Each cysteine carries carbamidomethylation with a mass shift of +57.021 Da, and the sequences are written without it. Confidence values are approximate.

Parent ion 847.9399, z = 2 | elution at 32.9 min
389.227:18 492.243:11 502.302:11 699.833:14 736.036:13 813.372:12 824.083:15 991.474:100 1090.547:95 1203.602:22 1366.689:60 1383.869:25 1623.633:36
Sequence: GASIYIVGDSTEINQK
Confidence: 0.90
Mods: none | Molecular formula: C73H119N19O27 | Theoretical neutral mass: 1693.8523 Da | Explained intensity: 69% | Order taken from the database: G1-I4, G8-E12, I13-K16
Labelled peaks:
389.227 18 n/a
492.243 11 b5
502.302 11 y4
699.833 14 n/a
736.036 13 n/a
813.372 12 n/a
824.083 15 n/a
991.474 100 y9
1090.547 95 y10
1203.602 22 y11
1366.689 60 y12
1383.869 25 n/a
1623.633 36 n/a

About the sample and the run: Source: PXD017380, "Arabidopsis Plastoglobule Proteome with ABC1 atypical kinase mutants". The sample was sourced from Arabidopsis thaliana. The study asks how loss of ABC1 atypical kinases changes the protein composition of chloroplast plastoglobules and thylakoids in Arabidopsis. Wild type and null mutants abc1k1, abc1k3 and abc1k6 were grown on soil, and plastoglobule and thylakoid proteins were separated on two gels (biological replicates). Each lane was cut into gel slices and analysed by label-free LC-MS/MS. Sample conditions: strain: Col-0; time: 2.5 weeks growth; medium: soil, 16 hour photoperiod. The proteins underwent trypsin digestion. The mass spectrometer used for acquisition was Q Exactive.